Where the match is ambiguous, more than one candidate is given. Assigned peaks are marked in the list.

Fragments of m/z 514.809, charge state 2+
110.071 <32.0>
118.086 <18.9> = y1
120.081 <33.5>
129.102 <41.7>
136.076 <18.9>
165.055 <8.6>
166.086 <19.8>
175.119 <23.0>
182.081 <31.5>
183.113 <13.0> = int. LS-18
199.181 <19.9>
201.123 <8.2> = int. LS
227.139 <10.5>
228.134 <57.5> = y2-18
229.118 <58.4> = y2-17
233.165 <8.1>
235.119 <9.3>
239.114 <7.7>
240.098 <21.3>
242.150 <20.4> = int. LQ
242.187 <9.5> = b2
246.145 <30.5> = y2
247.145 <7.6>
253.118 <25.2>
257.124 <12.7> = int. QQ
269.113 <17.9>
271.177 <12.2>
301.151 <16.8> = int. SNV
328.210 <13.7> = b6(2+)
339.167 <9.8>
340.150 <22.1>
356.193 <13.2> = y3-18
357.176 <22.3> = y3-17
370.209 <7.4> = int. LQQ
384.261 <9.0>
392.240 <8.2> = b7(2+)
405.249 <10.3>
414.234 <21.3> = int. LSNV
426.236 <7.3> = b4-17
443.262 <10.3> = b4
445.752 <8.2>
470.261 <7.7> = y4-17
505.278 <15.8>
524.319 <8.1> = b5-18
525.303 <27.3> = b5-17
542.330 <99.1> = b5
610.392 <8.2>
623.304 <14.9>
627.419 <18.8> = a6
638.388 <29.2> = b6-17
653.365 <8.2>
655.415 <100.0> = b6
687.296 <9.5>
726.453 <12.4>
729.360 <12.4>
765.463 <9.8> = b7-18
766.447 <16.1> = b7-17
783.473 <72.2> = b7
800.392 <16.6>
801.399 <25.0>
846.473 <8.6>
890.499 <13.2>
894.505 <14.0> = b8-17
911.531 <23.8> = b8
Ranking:
1) KLSNVLQQV [0.99]
PTMs: none
Chemical formula: C45H81N13O14
Monoisotopic mass: 1027.6026 Da
Explained intensity: 58%
Bonds covered: 6 of 8
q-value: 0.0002
From protein: Apolipoprotein B-100 (APOB, P04114)
Taxon: Homo sapiens
Precursor neutral mass: 1027.603 Da

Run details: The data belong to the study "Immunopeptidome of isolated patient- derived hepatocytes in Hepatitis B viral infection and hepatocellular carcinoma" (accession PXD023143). organism=Homo sapiens. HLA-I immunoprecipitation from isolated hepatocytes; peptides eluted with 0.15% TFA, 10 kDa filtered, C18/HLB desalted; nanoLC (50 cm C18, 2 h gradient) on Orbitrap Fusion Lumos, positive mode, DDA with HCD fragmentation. Sample details: extract: HLA-I bound peptides (immunoprecipitation). No protease step here; the peptides were measured undigested. Mass spectrometer Orbitrap Fusion Lumos, fragmentation HCD.